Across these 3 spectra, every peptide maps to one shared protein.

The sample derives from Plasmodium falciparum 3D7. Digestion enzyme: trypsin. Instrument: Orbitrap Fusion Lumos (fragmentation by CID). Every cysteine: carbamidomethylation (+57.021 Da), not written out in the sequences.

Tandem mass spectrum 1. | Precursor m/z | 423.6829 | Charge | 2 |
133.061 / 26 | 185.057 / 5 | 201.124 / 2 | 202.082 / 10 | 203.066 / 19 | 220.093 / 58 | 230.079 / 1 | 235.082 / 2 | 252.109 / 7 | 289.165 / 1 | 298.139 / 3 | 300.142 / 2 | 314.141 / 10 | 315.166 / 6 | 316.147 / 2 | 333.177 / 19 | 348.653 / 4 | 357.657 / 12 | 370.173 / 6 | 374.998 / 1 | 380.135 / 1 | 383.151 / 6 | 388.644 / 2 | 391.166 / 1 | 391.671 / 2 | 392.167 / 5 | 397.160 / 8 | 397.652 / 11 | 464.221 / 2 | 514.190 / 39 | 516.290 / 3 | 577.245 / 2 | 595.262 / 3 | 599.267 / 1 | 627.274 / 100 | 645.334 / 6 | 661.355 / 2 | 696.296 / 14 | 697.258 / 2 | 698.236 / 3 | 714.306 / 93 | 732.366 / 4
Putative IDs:
1. NHMMLSN (firm)
Ions assigned: y1 = 133.061; int(LS) = 201.124; y2-H2O = 202.082; y2-NH3 = 203.066; y2 = 220.093; b2-NH3 = 235.082; b2 = 252.109; b5²⁺ = 314.141; y3-H2O = 315.166; y3-NH3 = 316.147; y3 = 333.177; b6-H2O²⁺ = 348.653; b6²⁺ = 357.657; b3 = 383.151; y4 = 464.221; b4 = 514.190; y5-H2O = 577.245; y5 = 595.262; b5 = 627.274; b6-H2O = 696.296; b6 = 714.306

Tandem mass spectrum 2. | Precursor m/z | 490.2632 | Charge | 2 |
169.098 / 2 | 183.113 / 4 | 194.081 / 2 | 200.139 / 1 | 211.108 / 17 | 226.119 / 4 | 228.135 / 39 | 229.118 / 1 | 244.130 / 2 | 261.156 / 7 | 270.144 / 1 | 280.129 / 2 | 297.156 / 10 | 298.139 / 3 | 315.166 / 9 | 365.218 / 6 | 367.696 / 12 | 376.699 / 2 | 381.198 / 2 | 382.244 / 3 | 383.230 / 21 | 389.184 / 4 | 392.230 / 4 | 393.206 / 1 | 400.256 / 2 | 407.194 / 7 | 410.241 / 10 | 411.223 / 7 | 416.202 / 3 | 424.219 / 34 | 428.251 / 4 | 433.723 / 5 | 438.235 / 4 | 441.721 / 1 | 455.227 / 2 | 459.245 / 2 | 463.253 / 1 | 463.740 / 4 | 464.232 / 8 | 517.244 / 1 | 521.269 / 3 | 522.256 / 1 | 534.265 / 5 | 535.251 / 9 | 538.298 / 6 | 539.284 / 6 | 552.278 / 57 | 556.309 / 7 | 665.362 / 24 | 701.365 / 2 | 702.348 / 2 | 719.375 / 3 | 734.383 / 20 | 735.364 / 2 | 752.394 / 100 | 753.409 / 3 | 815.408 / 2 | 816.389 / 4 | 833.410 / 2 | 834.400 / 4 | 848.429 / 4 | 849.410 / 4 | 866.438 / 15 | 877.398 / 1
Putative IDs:
1. LNSIQYNK (firm)
Ions assigned: a2 = 200.139; b2-NH3 = 211.108; b2 = 228.135; y2-NH3 = 244.130; y2 = 261.156; b3-H2O = 297.156; b3-NH3 = 298.139; b3 = 315.166; y6-H2O²⁺ = 367.696; y6²⁺ = 376.699; a4 = 400.256; y3-NH3 = 407.194; b4-H2O = 410.241; b4-NH3 = 411.223; y3 = 424.219; b4 = 428.251; y7²⁺ = 433.723; y4-H2O = 534.265; y4-NH3 = 535.251; b5-H2O = 538.298; b5-NH3 = 539.284; y4 = 552.278; b5 = 556.309; y5 = 665.362; b6-H2O = 701.365; b6-NH3 = 702.348; b6 = 719.375; y6-H2O = 734.383; y6-NH3 = 735.364; y6 = 752.394; b7-H2O = 815.408; b7-NH3 = 816.389; b7 = 833.410; y7-H2O = 848.429; y7-NH3 = 849.410; y7 = 866.438

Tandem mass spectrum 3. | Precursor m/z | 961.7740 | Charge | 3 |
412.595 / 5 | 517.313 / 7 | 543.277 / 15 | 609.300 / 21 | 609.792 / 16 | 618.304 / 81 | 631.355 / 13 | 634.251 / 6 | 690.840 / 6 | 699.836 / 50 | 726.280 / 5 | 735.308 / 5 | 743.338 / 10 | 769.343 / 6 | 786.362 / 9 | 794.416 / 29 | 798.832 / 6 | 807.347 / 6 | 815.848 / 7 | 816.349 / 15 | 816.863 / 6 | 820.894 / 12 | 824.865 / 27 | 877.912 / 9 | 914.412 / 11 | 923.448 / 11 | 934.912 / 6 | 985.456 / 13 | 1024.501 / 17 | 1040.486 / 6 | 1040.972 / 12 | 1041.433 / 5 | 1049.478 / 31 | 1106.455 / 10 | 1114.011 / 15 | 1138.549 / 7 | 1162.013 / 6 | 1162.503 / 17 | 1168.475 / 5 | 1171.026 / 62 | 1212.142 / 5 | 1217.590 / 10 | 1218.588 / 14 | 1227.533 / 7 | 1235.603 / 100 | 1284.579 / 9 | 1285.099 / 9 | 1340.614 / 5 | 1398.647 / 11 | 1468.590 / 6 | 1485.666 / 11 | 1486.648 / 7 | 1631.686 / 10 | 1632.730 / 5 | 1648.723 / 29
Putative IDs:
1. SVENINEQTNNNQYPNTEYNTIQR (firm)
Ions assigned: y4 = 517.313; b5 = 543.277; y10-H2O²⁺ = 609.300; y10-NH3²⁺ = 609.792; y10²⁺ = 618.304; y5 = 631.355; y11-H2O²⁺ = 690.840; y11²⁺ = 699.836; b7-NH3 = 769.343; b7 = 786.362; y6 = 794.416; y13²⁺ = 820.894; y14²⁺ = 877.912; b8 = 914.412; y7 = 923.448; y15²⁺ = 934.912; y16²⁺ = 985.456; y8 = 1024.501; y17-H2O²⁺ = 1040.486; y17-NH3²⁺ = 1040.972; y17²⁺ = 1049.478; y18²⁺ = 1114.011; y9 = 1138.549; y19-H2O²⁺ = 1162.013; y19-NH3²⁺ = 1162.503; y19²⁺ = 1171.026; y10-H2O = 1217.590; y10-NH3 = 1218.588; y10 = 1235.603; y21²⁺ = 1284.579; y22-NH3²⁺ = 1340.614; y11 = 1398.647; b13 = 1485.666; b14-NH3 = 1631.686; b14 = 1648.723

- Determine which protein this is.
  Merozoite surface protein MSA180 (PF3D7_1014100, Q8IJQ4).

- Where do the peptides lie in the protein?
  SVENINEQTNNNQYPNTEYNTIQR (1079-1102), LNSIQYNK (1135-1142), NHMMLSN (1221-1227).

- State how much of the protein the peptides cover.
  39 of 1455 amino acid residues (3%).